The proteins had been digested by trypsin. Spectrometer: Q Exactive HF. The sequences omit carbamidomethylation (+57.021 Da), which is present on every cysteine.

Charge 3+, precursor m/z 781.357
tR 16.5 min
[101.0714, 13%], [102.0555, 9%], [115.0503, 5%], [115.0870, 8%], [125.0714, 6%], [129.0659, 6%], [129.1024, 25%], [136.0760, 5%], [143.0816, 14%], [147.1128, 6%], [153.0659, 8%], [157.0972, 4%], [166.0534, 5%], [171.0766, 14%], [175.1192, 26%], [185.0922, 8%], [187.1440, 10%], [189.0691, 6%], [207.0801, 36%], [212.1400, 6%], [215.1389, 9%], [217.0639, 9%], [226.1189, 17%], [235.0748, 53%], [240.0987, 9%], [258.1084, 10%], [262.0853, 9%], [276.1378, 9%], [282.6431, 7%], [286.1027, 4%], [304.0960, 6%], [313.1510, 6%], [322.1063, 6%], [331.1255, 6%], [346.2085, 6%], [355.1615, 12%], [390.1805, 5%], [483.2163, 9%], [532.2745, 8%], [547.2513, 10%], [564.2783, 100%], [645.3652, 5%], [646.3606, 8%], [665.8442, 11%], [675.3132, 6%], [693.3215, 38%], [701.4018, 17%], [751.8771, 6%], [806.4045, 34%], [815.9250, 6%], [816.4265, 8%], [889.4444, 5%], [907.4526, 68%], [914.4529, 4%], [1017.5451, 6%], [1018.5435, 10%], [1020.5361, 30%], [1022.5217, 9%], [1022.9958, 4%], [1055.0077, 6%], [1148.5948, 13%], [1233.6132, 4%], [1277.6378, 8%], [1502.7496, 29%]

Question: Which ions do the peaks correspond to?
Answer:
y1	175.1192
y4	564.2783
y4++	282.6431
y5	693.3215
y6	806.4045
y7	907.4526
y8	1020.5361
y9	1148.5948
y10	1277.6378
y12	1502.7496
y12++	751.8771
y13++	815.9250
y14++	889.4444
b2	235.0748
b3	322.1063
y4-NH3	547.2513
y5-H2O	675.3132
b2-CH4SO	171.0766
b2-H2O	217.0639
b3-CH4SO	258.1084
b3-H2O	304.0960
a2	207.0801
internal-LT-CO	187.1440
internal-LT	215.1389
internal-PQ	226.1189
internal-NM(ox)	262.0853
internal-M(ox)K	276.1378
internal-SEN	331.1255
internal-PQE	355.1615
internal-NM(ox)K	390.1805
internal-PQEQ	483.2163
immonium Q	101.0714
immonium E	102.0555
immonium Y	136.0760
y13++ M+1	816.4265

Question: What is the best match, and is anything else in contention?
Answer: M(ox)SSENM(ox)KPQEQLTLEPYER (99%)

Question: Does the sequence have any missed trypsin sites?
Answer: It has none.

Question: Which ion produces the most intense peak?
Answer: m/z 564.2783 corresponds to y4, i.e. the last 4 residues (PYER), charge 1+.

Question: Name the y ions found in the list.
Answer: y1, y4, y5, y6, y7, y8, y9, y10, y12, y13 and y14.

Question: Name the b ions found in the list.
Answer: b2 and b3.